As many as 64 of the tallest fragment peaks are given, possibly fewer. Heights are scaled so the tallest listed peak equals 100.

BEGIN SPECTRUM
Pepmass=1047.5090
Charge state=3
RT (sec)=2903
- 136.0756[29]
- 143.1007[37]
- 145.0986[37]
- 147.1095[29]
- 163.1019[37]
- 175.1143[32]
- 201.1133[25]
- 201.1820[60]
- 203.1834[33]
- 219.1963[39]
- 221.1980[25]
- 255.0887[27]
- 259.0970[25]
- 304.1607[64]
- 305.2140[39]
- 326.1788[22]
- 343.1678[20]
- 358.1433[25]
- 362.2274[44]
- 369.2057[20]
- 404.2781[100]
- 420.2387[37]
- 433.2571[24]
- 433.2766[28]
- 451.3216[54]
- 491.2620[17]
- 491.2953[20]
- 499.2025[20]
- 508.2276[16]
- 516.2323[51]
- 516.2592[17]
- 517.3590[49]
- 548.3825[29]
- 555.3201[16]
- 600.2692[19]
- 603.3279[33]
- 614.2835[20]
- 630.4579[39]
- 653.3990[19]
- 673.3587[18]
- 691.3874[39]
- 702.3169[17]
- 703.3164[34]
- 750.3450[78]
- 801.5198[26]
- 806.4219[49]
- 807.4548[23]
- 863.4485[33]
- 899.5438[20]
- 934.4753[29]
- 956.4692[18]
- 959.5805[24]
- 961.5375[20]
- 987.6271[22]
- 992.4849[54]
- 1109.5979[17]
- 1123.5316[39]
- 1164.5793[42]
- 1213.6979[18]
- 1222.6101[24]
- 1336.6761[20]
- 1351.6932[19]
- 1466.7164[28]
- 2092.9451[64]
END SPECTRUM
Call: [iTRAQ8plex]-DALSNGEMVNINLDWTEALPHPDER
Estimated probability: 0.90
Modified residues: an iTRAQ 8-plex tag on the N-terminus; Molecular formula: C128[13C]7H210N37[15N]O46S; Monoisotopic mass: 3139.5187 Da; Precursor error: -4.3 ppm; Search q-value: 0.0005; Measured neutral mass: 3139.505 Da
Ions assigned:
m/z 750.35: y6+
m/z 304.16: y2+
m/z 516.23: y4+
m/z 1164.58: y10+
m/z 305.21: tag ion
m/z 691.39: b4+
m/z 420.24: b1+
m/z 863.45: y7+
m/z 934.48: y8+

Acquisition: Sample origin: Arachis hypogaea. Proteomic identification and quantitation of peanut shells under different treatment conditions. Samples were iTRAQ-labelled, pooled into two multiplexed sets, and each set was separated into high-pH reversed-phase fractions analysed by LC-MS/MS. Experimental condition: run type: fraction series; material: shell; extract: high-pH reversed-phase peptide fraction; itraq channels: mixed treatment conditions. The peptides result from digestion with trypsin. Acquired on TripleTOF 5600.